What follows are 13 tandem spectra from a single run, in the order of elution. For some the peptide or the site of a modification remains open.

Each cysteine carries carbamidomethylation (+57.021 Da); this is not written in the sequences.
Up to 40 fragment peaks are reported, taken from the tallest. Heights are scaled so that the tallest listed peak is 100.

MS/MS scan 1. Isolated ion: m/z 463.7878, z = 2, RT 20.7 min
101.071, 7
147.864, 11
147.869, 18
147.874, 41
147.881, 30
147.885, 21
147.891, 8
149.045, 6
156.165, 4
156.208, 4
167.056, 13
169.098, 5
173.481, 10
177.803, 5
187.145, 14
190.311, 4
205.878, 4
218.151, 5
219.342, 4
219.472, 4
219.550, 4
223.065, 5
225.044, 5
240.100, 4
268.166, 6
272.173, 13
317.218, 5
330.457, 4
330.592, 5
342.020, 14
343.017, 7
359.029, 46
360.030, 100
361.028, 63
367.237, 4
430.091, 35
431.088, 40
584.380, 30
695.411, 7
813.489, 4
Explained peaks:
101.071 → imm. Q
187.145 → a2
218.151 → y2
317.218 → y3
584.380 → y6
695.411 → y7-NH3
813.489 → y8
Possible sequences: {"LTQPAVVAK": "90%"}
Modified residues: none; Molecular formula: C42H75N11O12; Monoisotopic mass: 925.5597 Da; Mass error: +1.5 ppm; Share of listed intensity explained: 12%; Species: Nitratidesulfovibrio vulgaris

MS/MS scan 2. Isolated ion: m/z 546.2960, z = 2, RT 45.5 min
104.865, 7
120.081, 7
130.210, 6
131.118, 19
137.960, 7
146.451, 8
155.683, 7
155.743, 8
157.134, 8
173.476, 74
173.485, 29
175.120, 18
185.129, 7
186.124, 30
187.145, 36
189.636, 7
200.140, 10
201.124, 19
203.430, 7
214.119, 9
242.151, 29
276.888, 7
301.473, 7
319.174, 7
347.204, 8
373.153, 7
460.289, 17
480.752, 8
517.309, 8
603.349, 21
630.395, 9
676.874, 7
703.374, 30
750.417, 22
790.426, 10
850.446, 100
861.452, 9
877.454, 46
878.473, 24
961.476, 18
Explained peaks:
120.081 → imm. F
175.120 → y1
242.151 → b2
347.204 → y3
460.289 → y4
480.752 → y8-H2O^2
703.374 → y6
850.446 → y7
961.476 → y8-NH3
Possible sequences: {"IQFNEITAR": "98%"}
Modified residues: none; Molecular formula: C48H78N14O15; Monoisotopic mass: 1090.5771 Da; Mass error: +0.3 ppm; Share of listed intensity explained: 33%; Species: Nitratidesulfovibrio vulgaris

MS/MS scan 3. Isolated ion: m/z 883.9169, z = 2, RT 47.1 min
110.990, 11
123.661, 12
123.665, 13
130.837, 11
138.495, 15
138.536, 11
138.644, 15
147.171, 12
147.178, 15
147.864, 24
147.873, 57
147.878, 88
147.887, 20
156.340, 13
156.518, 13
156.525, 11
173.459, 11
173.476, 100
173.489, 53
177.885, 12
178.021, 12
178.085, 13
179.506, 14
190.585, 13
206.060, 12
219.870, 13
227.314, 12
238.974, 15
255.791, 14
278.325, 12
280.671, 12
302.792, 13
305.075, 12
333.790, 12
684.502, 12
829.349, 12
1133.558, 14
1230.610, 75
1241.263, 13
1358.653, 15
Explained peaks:
1133.558 → y10
1230.610 → y11
1358.653 → y13
Possible sequences: {"GTSYGAPCEDEVVLAAK": "60%"}

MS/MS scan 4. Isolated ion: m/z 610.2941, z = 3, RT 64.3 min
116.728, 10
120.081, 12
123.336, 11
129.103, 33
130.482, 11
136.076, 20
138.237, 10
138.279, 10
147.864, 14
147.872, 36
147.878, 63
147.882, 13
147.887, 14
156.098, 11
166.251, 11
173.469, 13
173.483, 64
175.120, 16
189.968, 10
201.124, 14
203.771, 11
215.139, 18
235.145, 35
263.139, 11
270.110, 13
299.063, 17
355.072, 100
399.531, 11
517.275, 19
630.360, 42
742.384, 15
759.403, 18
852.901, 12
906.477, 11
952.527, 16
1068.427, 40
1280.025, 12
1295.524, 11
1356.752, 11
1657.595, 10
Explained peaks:
175.120 → y1
517.275 → y5
630.360 → y6
742.384 → y14^2
1068.427 → b10-H2O
Possible sequences: {"ESEDGRPAEDILAEAAR": "90%"}
Modified residues: none; Molecular formula: C74H121N23O31; Monoisotopic mass: 1827.8599 Da; Mass error: +0.3 ppm; Share of listed intensity explained: 16%; Species: Nitratidesulfovibrio vulgaris

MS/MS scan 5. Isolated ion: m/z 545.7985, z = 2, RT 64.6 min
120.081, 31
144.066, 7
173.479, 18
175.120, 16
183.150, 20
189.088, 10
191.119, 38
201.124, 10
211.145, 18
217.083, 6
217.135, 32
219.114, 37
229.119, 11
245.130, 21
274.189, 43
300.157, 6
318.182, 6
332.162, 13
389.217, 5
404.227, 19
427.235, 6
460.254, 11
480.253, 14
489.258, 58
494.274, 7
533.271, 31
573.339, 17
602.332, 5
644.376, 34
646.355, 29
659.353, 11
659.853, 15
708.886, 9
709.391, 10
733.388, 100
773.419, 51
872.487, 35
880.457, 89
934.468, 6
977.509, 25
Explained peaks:
120.081 → imm. F
175.120 → y1
191.119 → a2
219.114 → b2
274.189 → y2
300.157 → int(VEA)
318.182 → b3
389.217 → y3
460.254 → y4
573.339 → y5
644.376 → y6
773.419 → y7
872.487 → y8
Possible sequences: {"AFVEALADVR": "99%"}
Modified residues: none; Molecular formula: C49H79N13O15; Monoisotopic mass: 1089.5819 Da; Mass error: +0.5 ppm; Share of listed intensity explained: 36%; Species: Nitratidesulfovibrio vulgaris

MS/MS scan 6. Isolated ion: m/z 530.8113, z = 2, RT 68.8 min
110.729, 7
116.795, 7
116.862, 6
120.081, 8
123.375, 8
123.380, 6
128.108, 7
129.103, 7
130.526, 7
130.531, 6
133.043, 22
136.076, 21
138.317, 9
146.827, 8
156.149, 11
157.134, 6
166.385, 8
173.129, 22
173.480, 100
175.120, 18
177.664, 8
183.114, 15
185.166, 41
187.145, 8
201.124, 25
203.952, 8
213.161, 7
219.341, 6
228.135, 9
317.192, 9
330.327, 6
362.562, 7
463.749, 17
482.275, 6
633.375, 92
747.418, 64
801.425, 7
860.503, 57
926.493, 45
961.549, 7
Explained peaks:
120.081 → imm. F
173.129 → a2
175.120 → y1
183.114 → b2-H2O
201.124 → b2
228.135 → int(IN)
317.192 → y5^2
633.375 → y5
747.418 → y6
860.503 → y7
961.549 → y8
Possible sequences: {"VTINPFTLR": "99%"}
Modified residues: none; Molecular formula: C49H81N13O13; Monoisotopic mass: 1059.6077 Da; Mass error: +0.3 ppm; Share of listed intensity explained: 44%; Species: Nitratidesulfovibrio vulgaris

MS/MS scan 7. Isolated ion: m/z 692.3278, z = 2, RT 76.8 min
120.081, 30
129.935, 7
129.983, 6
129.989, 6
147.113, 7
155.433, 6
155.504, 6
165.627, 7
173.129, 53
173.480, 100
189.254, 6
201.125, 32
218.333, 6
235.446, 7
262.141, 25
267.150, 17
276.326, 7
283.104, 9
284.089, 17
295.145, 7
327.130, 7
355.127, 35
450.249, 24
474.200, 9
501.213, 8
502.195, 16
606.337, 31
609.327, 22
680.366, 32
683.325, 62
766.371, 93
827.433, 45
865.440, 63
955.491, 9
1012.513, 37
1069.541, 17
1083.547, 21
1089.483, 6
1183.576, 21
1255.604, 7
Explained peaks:
120.081 → imm. F
283.104 → b3-H2O
284.089 → b3-NH3
355.127 → b4-NH3
450.249 → y4
501.213 → b5-H2O
502.195 → b5-NH3
606.337 → y6
683.325 → parent-H2O^2
766.371 → y7
865.440 → y8
1012.513 → y9
1083.547 → y10
1255.604 → y12
Possible sequences: {"QGDAFVCGVFAGR": "99%"}
Modified residues: only the fixed ones; Molecular formula: C60H90N18O18S; Monoisotopic mass: 1382.6401 Da; Mass error: +0.7 ppm; Share of listed intensity explained: 49%; Species: Nitratidesulfovibrio vulgaris
Likely also present: SLNNQFASFIDK (2+), giving y1 147.113, b2 201.125, y2 262.141, y5 609.327, y6 680.366, y7 827.433, y8 955.491, y9 1069.541, y10 1183.576

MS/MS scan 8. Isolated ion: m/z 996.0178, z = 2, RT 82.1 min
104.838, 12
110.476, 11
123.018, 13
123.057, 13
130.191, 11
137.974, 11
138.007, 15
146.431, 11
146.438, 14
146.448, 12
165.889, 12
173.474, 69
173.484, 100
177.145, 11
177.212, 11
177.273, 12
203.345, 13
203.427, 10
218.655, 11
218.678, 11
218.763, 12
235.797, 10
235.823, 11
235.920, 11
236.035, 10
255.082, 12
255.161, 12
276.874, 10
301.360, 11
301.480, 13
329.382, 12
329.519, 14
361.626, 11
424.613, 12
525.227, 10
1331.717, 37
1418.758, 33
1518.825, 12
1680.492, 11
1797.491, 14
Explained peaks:
1331.717 → y13
1418.758 → y14
Possible sequences: {"SEGSLVSPSADGSLLTTITR": "60%"}

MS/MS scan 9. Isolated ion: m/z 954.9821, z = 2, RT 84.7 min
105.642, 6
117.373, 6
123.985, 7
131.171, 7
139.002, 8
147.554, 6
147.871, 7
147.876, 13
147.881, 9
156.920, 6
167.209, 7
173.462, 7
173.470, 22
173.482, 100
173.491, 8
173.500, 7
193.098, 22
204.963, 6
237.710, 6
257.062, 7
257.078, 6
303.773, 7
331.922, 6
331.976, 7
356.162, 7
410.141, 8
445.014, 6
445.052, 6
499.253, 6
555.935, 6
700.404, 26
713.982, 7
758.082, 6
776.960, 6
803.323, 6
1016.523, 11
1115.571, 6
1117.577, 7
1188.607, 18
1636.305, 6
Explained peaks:
410.141 → b3
700.404 → y7
1016.523 → y10
1117.577 → y11
1188.607 → y12
Possible sequences: {"YDMVVLATGMQPSLAGQK": "90%"}
Modified residues: none; Molecular formula: C83H137N21O26S2; Monoisotopic mass: 1907.9485 Da; Mass error: +0.6 ppm; Share of listed intensity explained: 17%; Species: Nitratidesulfovibrio vulgaris

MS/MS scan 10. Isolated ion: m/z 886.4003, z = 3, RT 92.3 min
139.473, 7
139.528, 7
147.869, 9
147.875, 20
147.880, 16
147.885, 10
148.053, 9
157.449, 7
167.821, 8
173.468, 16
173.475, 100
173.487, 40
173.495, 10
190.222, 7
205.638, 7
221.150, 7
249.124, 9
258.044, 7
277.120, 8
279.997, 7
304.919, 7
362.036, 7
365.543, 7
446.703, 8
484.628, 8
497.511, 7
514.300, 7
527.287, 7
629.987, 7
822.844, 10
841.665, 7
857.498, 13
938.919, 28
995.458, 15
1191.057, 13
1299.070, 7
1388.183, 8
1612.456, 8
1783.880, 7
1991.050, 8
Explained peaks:
249.124 → a2
277.120 → b2
514.300 → y4
938.919 → y15^2
995.458 → y16^2
1191.057 → y19^2
Possible sequences: {"EFLDYLDEEESCDLEKQPLER": "60%"}

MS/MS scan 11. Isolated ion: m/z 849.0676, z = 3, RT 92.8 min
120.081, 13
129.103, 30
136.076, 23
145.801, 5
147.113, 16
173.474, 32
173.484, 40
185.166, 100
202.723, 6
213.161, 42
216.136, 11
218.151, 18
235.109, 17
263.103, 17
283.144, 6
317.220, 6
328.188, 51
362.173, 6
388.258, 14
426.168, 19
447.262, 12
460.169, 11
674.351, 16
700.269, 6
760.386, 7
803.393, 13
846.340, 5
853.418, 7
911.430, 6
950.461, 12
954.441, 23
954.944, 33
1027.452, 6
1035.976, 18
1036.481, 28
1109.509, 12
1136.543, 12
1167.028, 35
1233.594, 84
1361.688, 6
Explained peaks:
120.081 → imm. F
129.103 → y1-H2O
136.076 → imm. Y
147.113 → y1
185.166 → a2
213.161 → b2
216.136 → int(SK)
218.151 → y2
235.109 → int(DF-CO)
263.103 → int(DF)
317.220 → y3
328.188 → b3
362.173 → int(VDF)
388.258 → y4
426.168 → int(DFY)
674.351 → y7
760.386 → y14^2
803.393 → y8
853.418 → y16^2
950.461 → y9
954.441 → y18^2
954.944 → y18^2 iso1
1035.976 → y19^2
1036.481 → y19^2 iso1
1109.509 → y20^2
1136.543 → y10
1167.028 → y21^2
1233.594 → y11
1361.688 → y12
Possible sequences: {"IVDFYSDADASKPWFEGNDAVAK": "99%"}
Modified residues: none; Molecular formula: C116H165N27O38; Monoisotopic mass: 2544.1809 Da; Mass error: +0.0 ppm; Share of listed intensity explained: 84%; Species: Nitratidesulfovibrio vulgaris

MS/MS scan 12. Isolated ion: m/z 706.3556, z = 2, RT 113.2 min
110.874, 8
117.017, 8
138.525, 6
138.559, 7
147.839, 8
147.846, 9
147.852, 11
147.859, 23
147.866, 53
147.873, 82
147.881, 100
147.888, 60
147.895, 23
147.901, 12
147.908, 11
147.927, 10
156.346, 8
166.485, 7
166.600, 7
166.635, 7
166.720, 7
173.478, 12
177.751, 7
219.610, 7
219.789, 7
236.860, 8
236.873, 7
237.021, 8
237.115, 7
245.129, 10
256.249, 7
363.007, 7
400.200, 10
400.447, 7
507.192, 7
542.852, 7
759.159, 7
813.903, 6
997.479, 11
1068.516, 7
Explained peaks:
997.479 → y8
1068.516 → y9
Possible sequences: {"VPFAPDFWAFSK": "60%"}

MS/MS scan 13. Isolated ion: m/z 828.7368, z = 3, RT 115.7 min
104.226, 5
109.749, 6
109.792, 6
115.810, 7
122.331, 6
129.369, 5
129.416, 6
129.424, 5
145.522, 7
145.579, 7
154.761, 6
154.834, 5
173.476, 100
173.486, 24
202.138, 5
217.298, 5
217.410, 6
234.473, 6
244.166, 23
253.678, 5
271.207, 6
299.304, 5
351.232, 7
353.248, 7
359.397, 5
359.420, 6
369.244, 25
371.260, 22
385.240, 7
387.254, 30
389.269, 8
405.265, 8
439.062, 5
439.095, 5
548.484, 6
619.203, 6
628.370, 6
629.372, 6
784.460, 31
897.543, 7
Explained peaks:
244.166 → y2
628.370 → y6
784.460 → y8
897.543 → y9
Possible sequences: {"DGFGFNAATGEYEDLIGVGVIDPK": "60%"}

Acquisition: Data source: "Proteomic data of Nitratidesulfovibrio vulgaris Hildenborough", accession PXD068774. The sample was prepared from Nitratidesulfovibrio vulgaris str. Hildenborough. Sample details: strain: Hildenborough DSM 644; material: whole cell pellet; treatment: no sulfamethoxazole; dose: 0 µM; medium: hydrogen, acetate, sulfate; time: day 31, late stationary phase; extract: tryptic digest of crude extract. Proteins were subjected to digestion with trypsin. How were the spectra acquired? On Orbitrap Fusion, using HCD.